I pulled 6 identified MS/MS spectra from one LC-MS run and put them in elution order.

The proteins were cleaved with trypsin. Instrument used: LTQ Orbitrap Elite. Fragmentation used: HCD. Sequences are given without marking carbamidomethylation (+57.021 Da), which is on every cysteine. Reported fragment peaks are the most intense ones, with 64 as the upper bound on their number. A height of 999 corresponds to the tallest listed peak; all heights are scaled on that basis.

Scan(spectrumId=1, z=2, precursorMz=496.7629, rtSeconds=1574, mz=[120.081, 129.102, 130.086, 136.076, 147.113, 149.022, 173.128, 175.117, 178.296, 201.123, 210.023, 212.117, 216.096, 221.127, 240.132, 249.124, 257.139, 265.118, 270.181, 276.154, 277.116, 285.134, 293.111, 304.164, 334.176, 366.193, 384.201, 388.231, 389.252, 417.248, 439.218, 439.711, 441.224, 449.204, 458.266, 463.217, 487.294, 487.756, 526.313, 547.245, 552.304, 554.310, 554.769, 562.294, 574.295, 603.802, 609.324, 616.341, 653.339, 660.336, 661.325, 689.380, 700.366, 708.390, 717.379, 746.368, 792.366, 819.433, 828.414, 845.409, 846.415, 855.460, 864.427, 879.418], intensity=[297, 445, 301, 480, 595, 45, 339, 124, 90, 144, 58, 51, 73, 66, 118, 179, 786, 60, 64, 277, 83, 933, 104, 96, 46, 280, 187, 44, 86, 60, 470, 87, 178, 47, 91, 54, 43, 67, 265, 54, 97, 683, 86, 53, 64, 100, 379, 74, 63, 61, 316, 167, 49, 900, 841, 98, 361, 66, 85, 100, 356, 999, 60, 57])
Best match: HFVGIYEK
Certainty: almost certain, 99%
Annotation: y1+ +K at 147.11, y2+ +E at 276.15, y3+ +Y at 439.22, y4+ +I at 552.30, y5+ +G at 609.32, y6+ +V at 708.39, y7+ +F at 855.46, b2+ +HF at 285.13, b3+ +V at 384.20, b4+ +G at 441.22, b5+ +I at 554.31, b6+ +Y at 717.38, b7+ +E at 846.42, y1-H2O+ at 129.10, y1-NH3+ at 130.09, b3-H2O+ at 366.19, a2+ at 257.14, a5+ at 526.31, a6+ at 689.38, p-H2O++ at 487.76, internal-YE-CO at 265.12, internal-VGI at 270.18, internal-YE at 293.11, internal-FVG at 304.16, internal-GIY at 334.18, internal-FVGI at 417.25, internal-GIYE at 463.22, imm F at 120.08, imm Y at 136.08

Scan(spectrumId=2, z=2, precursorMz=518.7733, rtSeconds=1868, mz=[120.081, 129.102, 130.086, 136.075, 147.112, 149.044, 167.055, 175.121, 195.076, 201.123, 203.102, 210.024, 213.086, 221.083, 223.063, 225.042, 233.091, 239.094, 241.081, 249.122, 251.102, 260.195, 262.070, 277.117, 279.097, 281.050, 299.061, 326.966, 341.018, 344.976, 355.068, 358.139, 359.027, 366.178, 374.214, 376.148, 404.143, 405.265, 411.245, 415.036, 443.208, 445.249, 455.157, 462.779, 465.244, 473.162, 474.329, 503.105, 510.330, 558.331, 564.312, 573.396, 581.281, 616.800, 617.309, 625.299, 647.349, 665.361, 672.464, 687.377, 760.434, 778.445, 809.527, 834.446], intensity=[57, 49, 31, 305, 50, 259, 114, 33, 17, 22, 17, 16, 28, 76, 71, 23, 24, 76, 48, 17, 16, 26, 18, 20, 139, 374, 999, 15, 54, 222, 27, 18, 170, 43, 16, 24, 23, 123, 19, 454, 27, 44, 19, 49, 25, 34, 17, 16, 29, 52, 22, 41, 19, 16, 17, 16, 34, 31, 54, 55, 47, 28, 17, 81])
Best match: TTFELAAQR
Certainty: highly likely, 90%
Annotation: y1+ +R at 175.12, y3+ +AQ at 374.21, y4+ +A at 445.25, y5+ +L at 558.33, y6+ +E at 687.38, y7+ +F at 834.45, b2+ +TT at 203.10, imm F at 120.08
Probably co-isolated: LDHVVTIIK [z=2] - y1+ at 147.11, y2+ at 260.20, b3+ at 366.18, b4+ at 465.24, y4+ at 474.33, b5+ at 564.31, y5+ at 573.40, b6+ at 665.36, y6+ at 672.46, b7+ at 778.45, y7+ at 809.53

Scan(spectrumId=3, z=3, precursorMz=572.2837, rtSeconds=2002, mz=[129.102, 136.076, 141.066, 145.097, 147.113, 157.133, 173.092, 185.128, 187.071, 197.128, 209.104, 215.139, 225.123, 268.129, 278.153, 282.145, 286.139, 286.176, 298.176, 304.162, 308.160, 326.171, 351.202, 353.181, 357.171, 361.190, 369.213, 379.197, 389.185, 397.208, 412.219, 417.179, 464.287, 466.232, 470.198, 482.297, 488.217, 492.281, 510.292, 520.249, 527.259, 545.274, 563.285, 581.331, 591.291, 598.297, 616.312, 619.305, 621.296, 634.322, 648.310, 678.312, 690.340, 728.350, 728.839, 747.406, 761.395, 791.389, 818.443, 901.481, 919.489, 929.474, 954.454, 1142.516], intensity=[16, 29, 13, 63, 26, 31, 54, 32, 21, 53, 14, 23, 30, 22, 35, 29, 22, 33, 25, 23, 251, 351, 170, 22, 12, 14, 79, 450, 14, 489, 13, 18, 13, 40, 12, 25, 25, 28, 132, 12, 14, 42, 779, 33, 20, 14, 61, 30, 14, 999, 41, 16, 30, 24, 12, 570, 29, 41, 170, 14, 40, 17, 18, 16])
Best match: AHPDVQIYTASIDER
Certainty: highly likely, 90%
Annotation: y2+ +ER at 304.16, y5+ +SID at 619.31, y6+ +A at 690.34, y7+ +T at 791.39, y8+ +Y at 954.45, y10++ +QI at 598.30, b2+ +AH at 209.10, b5+ +PDV at 520.25, b6+ +Q at 648.31, b7+ +I at 761.40, imm Y at 136.08

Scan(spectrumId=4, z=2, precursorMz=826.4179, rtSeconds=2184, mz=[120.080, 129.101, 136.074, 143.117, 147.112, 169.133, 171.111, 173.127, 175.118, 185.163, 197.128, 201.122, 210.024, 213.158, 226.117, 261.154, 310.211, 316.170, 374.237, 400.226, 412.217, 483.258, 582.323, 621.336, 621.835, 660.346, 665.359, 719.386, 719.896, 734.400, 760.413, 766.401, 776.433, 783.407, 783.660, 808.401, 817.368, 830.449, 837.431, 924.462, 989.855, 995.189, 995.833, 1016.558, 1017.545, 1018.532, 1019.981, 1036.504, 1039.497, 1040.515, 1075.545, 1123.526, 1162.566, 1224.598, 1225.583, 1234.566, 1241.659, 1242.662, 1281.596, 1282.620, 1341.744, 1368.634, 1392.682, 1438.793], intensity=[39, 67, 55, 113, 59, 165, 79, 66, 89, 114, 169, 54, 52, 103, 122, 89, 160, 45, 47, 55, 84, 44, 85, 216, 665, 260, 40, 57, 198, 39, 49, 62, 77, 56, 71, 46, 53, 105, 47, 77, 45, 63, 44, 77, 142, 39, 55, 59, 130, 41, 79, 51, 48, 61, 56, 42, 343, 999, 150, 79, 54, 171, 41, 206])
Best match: GILSGGQDSATQYLNK
Certainty: almost certain, 99%
Annotation: y1+ +K at 147.11, y2+ +N at 261.15, y3+ +L at 374.24, y5+ +QY at 665.36, y6+ +T at 766.40, y7+ +A at 837.43, y8+ +S at 924.46, y9+ +D at 1039.50, y12+ +GGQ at 1281.60, y13+ +S at 1368.63, b2+ +GI at 171.11, y1-H2O+ at 129.10, a2+ at 143.12, imm Y at 136.07

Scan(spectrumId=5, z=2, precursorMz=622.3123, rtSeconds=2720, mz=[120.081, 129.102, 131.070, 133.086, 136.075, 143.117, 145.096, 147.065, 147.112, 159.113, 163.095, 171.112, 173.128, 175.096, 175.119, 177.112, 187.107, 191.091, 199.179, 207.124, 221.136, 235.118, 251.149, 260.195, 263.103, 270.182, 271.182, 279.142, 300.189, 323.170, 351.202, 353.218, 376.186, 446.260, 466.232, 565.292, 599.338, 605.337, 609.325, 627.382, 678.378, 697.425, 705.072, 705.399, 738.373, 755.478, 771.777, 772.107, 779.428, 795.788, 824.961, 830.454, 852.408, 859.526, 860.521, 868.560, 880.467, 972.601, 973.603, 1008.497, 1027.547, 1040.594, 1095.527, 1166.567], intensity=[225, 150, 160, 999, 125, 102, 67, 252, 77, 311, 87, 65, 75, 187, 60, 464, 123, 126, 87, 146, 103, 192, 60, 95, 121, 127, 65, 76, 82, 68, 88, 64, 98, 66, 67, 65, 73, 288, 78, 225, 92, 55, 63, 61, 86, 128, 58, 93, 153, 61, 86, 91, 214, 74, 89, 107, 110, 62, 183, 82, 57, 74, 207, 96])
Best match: ESFTTLVDFGK
Certainty: highly likely, 90%
Annotation: y1+ +K at 147.11, y3+ +FG at 351.20, y4+ +D at 466.23, y5+ +V at 565.29, y6+ +L at 678.38, y7+ +T at 779.43, y8+ +T at 880.47, y9+ +F at 1027.55, y1-H2O+ at 129.10, y2-NH3+ at 187.11, imm F at 120.08

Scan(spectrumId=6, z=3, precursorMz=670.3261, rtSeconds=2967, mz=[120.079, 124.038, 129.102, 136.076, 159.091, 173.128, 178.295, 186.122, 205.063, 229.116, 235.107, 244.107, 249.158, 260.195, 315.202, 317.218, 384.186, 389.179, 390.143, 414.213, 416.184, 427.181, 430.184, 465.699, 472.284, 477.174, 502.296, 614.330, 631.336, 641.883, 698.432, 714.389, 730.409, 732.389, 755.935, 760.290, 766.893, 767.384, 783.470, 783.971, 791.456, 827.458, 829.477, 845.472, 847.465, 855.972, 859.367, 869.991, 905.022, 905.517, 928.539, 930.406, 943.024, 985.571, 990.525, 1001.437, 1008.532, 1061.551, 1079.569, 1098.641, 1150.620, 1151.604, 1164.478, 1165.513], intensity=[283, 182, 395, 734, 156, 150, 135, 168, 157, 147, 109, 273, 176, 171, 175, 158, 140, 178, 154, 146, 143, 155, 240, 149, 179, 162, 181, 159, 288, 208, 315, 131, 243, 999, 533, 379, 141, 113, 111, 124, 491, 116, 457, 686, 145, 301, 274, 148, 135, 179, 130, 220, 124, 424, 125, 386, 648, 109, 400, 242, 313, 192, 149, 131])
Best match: GM[+15.9949]NASPEGVAAYLTENAGKL
Certainty: almost certain, 99%
Annotation: y2+ +KL at 260.20, y3+ +G at 317.22, y5+ +NA at 502.30, y6+ +E at 631.34, y7+ +T at 732.39, y8+ +L at 845.47, y9+ +Y at 1008.53, y10+ +A at 1079.57, y11+ +A at 1150.62, y15++ at 766.89, b2+ +GM[+15.9949] at 205.06, b4+ +NA at 390.14, b5+ +S at 477.17, b8+ +PEG at 760.29, b9+ +V at 859.37, b10+ +A at 930.41, b11+ +A at 1001.44, b12+ +Y at 1164.48, y7-H2O+ at 714.39, y8-H2O+ at 827.46, y9-H2O+ at 990.53, y10-H2O+ at 1061.55, internal-GK at 186.12, internal-AY at 235.11, imm Y at 136.08